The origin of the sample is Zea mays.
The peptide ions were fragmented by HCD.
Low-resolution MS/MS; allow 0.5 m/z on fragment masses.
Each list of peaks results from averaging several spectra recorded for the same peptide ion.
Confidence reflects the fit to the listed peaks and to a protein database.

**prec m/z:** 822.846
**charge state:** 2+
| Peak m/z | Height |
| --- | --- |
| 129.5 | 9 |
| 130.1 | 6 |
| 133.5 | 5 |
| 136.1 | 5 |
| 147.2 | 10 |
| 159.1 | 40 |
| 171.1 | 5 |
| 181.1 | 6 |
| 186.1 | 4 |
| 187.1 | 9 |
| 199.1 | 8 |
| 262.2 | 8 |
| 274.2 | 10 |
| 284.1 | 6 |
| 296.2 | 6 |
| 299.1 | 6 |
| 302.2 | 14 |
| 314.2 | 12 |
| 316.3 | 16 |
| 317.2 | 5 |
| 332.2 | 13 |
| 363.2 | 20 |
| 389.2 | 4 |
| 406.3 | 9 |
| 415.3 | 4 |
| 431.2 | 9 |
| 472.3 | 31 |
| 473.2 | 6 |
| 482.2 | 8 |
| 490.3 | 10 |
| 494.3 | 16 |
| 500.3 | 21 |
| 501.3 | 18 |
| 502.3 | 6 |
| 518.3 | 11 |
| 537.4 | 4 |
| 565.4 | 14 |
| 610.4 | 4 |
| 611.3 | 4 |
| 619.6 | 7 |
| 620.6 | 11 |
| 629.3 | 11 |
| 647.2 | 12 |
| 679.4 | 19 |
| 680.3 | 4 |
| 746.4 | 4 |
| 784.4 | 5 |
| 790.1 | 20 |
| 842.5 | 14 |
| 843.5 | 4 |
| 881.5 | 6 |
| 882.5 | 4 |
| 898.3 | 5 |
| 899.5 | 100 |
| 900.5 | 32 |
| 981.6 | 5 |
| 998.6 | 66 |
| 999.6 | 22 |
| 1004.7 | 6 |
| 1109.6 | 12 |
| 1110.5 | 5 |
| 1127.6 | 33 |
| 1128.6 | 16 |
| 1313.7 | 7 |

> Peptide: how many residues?
14 amino acid residues.

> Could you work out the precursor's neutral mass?
With 1.00728 as the proton mass, (m/z − 1.00728) × 2 = 1643.677 Da.

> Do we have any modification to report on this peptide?
Nope.

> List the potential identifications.
ESDWEVGYNAMTDK [0.99]

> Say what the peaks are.
mz,ion
130.1,y1-NH3
136.1,imm Y
147.2,y1
159.1,imm W
199.1,b2-H2O
262.2,y2
314.2,b3-H2O
332.2,b3
363.2,y3
490.3,a4
494.3,y4
500.3,b4-H2O
518.3,b4
565.4,y5
629.3,b5-H2O
647.2,b5
679.4,y6
680.3,y6 13C
746.4,b6
842.5,y7
843.5,y7 13C
881.5,y8-H2O
899.5,y8
900.5,y8 13C
981.6,y9-NH3
998.6,y9
999.6,y9 13C
1109.6,y10-H2O
1127.6,y10
1128.6,y10 13C
1313.7,y11

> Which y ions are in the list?
y1, y2, y3, y4, y5, y6, y7, y8, y9, y10 and y11.

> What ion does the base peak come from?
The peak at m/z 899.5 is assigned to y8, which represents the last 8 residues (GYNAMTDK), charge 1+.